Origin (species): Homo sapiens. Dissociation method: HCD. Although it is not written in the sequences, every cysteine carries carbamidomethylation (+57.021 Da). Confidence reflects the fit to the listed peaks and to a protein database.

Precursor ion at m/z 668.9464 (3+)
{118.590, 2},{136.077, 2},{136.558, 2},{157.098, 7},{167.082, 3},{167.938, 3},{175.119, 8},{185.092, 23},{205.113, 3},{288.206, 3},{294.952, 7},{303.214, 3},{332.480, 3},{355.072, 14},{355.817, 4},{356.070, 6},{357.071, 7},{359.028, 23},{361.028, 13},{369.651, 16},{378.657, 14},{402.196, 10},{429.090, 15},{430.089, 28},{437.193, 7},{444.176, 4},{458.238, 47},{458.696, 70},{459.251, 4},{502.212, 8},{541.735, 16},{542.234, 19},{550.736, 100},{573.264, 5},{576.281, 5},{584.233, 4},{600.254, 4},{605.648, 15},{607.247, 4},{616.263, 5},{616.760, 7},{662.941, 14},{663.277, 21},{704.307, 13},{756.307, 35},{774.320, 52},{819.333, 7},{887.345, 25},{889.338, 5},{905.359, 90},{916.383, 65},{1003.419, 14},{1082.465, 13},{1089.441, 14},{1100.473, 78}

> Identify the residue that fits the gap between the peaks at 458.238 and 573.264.
Between the peaks lies a gap of 115.026, matching aspartate (D), for which the residue mass is 115.027.

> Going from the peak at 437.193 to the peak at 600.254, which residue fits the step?
A residue mass of 163.063, that of tyrosine (Y), matches the observed gap of 163.061.

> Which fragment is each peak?
175.119 → y1
458.238 → y4
573.264 → y5
704.307 → y6
819.333 → y7
916.383 → y8
458.696 → y8^2
1003.419 → y9
502.212 → y9^2
1100.473 → y10
550.736 → y10^2
616.263 → y11^2
437.193 → b4
600.254 → b5
774.320 → b7
905.359 → b8
1089.441 → b10
1082.465 → y10-H2O
541.735 → y10-H2O^2
607.247 → y11-H2O^2
756.307 → b7-H2O
378.657 → b7-H2O^2
887.345 → b8-H2O
444.176 → b8-H2O^2
662.941 → parent-H2O^3
663.277 → parent-NH3^3
157.098 → int PS-CO
167.082 → int PS-H2O
185.092 → int PS
136.077 → immonium Y
542.234 → y10-H2O^2 iso1
616.760 → y11^2 iso1

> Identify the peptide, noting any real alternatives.
HNANYSSMPSPDMDPADR
Probability: 99%
Alternative assignments: nothing close

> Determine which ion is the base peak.
It is y10^2 at m/z 550.736: the last 10 residues (PSPDMDPADR), charge 2+.

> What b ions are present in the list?
b4, b5, b7, b8 and b10.

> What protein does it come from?
Rho GTPase-activating protein 44 (ARHGAP44, Q17R89), residues 465 to 482.

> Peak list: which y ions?
y1, y4, y5, y6, y7, y8, y9, y10 and y11.